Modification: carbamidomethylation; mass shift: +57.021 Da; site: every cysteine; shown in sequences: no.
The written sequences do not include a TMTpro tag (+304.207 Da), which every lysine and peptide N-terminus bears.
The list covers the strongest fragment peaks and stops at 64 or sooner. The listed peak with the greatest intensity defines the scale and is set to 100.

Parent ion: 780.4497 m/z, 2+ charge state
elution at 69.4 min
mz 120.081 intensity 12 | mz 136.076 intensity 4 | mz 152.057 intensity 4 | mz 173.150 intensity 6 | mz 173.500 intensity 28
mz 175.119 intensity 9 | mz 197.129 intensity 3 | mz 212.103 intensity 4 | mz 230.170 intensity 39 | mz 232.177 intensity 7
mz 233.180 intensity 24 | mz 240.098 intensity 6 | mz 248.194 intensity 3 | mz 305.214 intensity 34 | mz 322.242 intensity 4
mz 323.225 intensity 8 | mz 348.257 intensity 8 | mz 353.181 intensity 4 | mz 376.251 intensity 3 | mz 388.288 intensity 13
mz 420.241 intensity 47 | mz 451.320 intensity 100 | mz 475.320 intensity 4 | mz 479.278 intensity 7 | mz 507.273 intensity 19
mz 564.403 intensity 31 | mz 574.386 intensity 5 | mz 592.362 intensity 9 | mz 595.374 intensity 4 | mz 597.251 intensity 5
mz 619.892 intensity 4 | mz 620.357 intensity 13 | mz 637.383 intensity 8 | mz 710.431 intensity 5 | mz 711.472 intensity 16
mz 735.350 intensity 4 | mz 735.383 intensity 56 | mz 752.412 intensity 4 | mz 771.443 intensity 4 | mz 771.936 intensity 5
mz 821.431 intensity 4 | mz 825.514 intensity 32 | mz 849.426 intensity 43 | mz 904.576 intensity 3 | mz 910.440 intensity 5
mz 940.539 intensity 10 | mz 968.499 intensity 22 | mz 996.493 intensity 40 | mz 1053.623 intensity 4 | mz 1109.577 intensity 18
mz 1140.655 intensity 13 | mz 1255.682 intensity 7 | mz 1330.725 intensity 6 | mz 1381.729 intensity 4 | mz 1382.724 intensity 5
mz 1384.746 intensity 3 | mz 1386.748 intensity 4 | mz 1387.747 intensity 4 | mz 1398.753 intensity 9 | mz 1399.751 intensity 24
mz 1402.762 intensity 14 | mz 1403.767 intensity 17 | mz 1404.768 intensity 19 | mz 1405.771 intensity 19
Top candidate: DSLDNFIK
Confidence in the match: 0.99
Molecular formula: C58[13C]14H116N12[15N]4O21
Error: -0.2 ppm
Share of listed intensity explained: 60%
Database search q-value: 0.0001
Taxon: Rattus norvegicus
Order not shown by the fragments: none
Fragment assignments:
- y1, 451.320
- b4, 735.383
- b1, 420.241
- b5, 849.426
- b6, 996.493
- intact tag, 305.214
- y4, 825.514
- y2, 564.403
- a6, 968.499
- b2, 507.273
- b7, 1109.577
- y3, 711.472
- b3, 620.357
- y7, 1140.655
- immonium F, 120.081
- y5, 940.539
- a3, 592.362
- a2, 479.278
- precursor-17(2+), 771.936
- precursor-18(2+), 771.443
- a5, 821.431
- y6, 1053.623

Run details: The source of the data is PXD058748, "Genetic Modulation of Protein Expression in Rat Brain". The sample comes from Rattus norvegicus. Experimental condition: material: whole brain. Digested with trypsin. MS/MS on Orbitrap Fusion, fragmentation by HCD.